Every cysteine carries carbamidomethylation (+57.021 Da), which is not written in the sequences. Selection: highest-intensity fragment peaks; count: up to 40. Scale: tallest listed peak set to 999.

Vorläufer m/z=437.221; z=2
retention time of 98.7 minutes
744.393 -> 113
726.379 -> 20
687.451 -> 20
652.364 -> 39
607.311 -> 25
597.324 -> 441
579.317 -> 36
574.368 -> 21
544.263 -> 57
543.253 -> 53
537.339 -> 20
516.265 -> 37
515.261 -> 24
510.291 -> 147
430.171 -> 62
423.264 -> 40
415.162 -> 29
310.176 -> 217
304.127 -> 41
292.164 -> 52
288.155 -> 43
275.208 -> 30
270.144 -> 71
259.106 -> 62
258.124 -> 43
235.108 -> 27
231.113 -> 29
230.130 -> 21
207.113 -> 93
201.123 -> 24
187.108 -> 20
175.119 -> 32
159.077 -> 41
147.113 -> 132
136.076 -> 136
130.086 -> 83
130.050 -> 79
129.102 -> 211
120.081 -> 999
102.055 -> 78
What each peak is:
y1: 147.113
y2: 310.176
y3: 423.264
y4: 510.291
y5: 597.324
y6: 744.393
b1: 130.050
y1-H2O: 129.102
y1-NH3: 130.086
y2-H2O: 292.164
y5-H2O: 579.317
y6-H2O: 726.379
b2-H2O: 259.106
a1: 102.055
int SL: 201.123
int FS-CO: 207.113
int FS: 235.108
int SSL-H2O: 270.144
int SSL: 288.155
Imm-F: 120.081
Imm-Y: 136.076
Candidate sequences:
- [Acetyl]-SFSSLYK (prob. 0.98)
PTMs: acetylation on the N-terminus
Chemical formula: C41H60N8O13
Monoisotopic mass: 872.4280 Da
Share of listed intensity explained: 83%
Neutral mass: 872.427 Da
Order taken from the database: none

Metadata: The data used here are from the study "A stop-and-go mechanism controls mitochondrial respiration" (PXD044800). This one is from Saccharomyces cerevisiae. Recorded for this sample: material: mitochondria. Proteolysis was carried out with trypsin. Which instrument? Orbitrap Exploris 480.